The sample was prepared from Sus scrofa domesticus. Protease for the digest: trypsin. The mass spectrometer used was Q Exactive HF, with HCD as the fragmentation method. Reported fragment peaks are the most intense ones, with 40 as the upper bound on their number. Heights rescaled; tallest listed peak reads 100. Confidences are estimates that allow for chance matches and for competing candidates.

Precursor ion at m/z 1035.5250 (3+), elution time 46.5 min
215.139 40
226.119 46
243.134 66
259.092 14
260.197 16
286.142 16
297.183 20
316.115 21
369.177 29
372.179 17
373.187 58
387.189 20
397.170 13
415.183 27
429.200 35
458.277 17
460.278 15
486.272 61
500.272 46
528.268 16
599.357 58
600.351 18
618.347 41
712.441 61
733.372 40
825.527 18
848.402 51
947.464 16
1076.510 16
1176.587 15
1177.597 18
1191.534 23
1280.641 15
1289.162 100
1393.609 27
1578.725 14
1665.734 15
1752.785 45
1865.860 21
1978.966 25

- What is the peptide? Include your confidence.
  - IEEGVPQFLILISSGKSDDEVDDSAAELK - high

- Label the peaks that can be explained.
  1289.162 is y24(2+), 243.134 is b2, 486.272 is PQFL internal, 712.441 is PQFLIL internal, 373.187 is PQF internal, 599.357 is PQFLI internal, 848.402 is y8, 226.119 is PQ internal, 500.272 is a5, 1752.785 is y17, 618.347 is y6, 733.372 is y7, 215.139 is a2, 429.200 is b4, 1393.609 is y13, 415.183 is EEGV internal, 1978.966 is y19, 1191.534 is y11, 316.115 is EEG internal, 1865.860 is y18, 1177.597 is b22-H2O(2+), 372.179 is b3, 286.142 is EGV internal, 260.197 is y2, 528.268 is b5, 947.464 is y9, 1076.510 is y10, 1176.587 is y22(2+), 1665.734 is y16, 460.278 is y4, 1280.641 is y24-NH3(2+), 259.092 is EE internal, 1578.725 is y15

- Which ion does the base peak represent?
  Assignment for m/z 1289.162: y24(2+), i.e. the last 24 residues (PQFLILISSGKSDDEVDDSAAELK), charge 2+.